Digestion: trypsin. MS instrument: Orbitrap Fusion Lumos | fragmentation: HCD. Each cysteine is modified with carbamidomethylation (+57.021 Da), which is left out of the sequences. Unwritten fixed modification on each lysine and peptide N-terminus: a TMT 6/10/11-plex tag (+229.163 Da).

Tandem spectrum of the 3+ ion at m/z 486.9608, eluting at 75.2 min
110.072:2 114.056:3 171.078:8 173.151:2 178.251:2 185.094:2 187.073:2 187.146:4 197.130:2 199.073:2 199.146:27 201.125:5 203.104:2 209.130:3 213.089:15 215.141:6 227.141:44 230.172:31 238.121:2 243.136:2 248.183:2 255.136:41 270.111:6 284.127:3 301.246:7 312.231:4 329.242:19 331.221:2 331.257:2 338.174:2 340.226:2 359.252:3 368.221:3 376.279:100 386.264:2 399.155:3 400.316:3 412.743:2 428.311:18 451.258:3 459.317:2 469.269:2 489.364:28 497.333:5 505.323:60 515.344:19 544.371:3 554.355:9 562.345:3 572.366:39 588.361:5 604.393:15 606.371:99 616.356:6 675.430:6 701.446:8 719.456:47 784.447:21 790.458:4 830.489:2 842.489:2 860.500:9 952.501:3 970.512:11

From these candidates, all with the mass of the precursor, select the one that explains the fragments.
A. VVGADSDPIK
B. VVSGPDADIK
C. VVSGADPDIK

B, peptide VVSGPDADIK.

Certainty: 0.99
Fragment ions: tag ion (230.172), internal-GPD (270.111), internal-PDA (284.127), a1 (301.246), b1 (329.242), y1-NH3 (359.252), y1 (376.279), internal-PDAD (399.155), a2 (400.316), b2 (428.311), y2 (489.364), b3-H2O (497.333), b3 (515.344), a4 (544.371), b4-H2O (554.355), b4 (572.366), y3 (604.393), y4 (675.430), b6 (784.447), y5 (790.458), b8-H2O (952.501), b8 (970.512)